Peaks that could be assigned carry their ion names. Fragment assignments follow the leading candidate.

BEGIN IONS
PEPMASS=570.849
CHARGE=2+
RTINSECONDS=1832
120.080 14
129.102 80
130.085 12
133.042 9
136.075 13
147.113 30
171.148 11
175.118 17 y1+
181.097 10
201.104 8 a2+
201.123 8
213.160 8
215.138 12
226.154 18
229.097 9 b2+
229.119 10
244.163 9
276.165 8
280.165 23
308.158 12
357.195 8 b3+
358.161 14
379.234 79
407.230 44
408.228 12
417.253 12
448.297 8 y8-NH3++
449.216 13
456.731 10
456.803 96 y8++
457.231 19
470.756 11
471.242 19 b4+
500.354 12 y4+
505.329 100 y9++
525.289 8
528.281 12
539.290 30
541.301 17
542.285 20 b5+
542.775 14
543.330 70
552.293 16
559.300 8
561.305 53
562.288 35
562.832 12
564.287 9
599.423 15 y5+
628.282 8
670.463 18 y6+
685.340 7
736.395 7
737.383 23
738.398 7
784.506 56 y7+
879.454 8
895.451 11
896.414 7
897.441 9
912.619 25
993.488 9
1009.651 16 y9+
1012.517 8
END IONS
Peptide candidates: {"MPKNAVVILR": "99%"}
Modifications: none
Calculated monoisotopic mass: 1139.6849 Da
Bonds covered: 7 of 9
Observed mass: 1139.683 Da
Stretches of unproven order: V7-L9

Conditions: The sample: run type: standard. The method of fragmentation was HCD. Sample: chemically synthesised peptides.